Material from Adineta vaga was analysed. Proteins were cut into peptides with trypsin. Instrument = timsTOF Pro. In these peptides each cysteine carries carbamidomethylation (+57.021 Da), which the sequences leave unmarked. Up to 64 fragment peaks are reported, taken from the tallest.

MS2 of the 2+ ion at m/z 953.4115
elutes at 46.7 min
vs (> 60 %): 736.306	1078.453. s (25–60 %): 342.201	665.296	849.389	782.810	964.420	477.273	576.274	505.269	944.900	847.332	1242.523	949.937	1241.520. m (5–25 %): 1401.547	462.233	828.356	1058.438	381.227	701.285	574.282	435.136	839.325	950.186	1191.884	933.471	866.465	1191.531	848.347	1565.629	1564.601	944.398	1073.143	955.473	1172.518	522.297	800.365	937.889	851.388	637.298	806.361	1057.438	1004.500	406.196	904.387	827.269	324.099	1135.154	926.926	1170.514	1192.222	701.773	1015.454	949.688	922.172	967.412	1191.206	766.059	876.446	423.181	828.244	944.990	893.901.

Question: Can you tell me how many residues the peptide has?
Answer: 15 residues long.

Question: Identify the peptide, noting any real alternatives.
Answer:
1. VLEYCYNDICNSAER, probability 0.99

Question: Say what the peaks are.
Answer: 736.31 [y6]; 1078.45 [y9]; 342.20 [b3]; 665.30 [b5]; 849.39 [y7]; 782.81 [y12^2]; 964.42 [y8]; 477.27 [a4]; 576.27 [y5]; 505.27 [b4]; 944.90 [p-NH3^2]; 847.33 [y13^2]; 1242.52 [y10 M+1]; 1241.52 [y10]; 1401.55 [y11]; 462.23 [y4]; 828.36 [b6]; 701.29 [y11^2]; 1564.60 [y12]; 944.40 [p-H2O^2]; 800.37 [a6]; 637.30 [a5]; 1057.44 [b8]; 406.20 [int LEY]; 324.10 [int YC]; 1170.51 [b9]

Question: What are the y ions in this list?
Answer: y4, y5, y6, y7, y8, y9, y10, y11, y12 and y13.